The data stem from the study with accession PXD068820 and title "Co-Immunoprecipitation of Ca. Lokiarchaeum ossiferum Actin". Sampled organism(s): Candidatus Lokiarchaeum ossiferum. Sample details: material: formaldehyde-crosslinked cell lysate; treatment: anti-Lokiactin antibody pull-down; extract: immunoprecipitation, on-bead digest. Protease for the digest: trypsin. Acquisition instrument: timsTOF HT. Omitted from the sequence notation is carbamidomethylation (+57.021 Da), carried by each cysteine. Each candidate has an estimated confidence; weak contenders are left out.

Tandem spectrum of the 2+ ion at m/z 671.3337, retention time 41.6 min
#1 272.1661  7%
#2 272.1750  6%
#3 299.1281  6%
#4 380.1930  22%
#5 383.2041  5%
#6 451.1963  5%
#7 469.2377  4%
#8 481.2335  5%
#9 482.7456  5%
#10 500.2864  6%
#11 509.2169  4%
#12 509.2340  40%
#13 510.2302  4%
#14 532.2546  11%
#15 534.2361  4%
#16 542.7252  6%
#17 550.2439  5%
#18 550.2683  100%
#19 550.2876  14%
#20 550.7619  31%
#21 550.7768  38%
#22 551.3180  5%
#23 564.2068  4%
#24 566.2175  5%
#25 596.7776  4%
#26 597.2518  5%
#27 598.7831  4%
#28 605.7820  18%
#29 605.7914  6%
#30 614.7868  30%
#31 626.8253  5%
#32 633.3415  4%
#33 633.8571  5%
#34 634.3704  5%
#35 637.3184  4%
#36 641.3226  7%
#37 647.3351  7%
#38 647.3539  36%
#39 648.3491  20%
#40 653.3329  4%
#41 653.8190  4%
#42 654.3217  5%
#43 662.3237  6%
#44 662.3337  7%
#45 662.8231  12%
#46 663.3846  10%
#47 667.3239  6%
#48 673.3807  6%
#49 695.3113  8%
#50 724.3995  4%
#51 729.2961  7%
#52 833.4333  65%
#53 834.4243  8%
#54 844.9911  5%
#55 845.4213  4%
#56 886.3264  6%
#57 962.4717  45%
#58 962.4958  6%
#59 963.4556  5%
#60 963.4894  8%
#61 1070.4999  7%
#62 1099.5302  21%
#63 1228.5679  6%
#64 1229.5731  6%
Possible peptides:
- IEHEWFEVPR: 99%
PTMs: none; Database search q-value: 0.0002; From protein: Dihydromethanophenazine:CoB--CoM heterodisulfide reductase subunit D (NEF87_004857, A0ABY6HYH4); Residues: 338-347; Taxon: Candidatus Lokiarchaeum; Observed mass: 1340.653 Da
Marked peaks: y2 (272.1750); y4 (500.2864); y5 (647.3539); y6 (833.4333); y7 (962.4717); y8 (1099.5302); y8²⁺ (550.2683); y9 (1228.5679); y9²⁺ (614.7868); b3 (380.1930); b4 (509.2340); b5 (695.3113); b8 (1070.4999); y9-H2O²⁺ (605.7820); parent-H2O²⁺ (662.3237); parent-NH3²⁺ (662.8231); y9 isotope (1229.5731)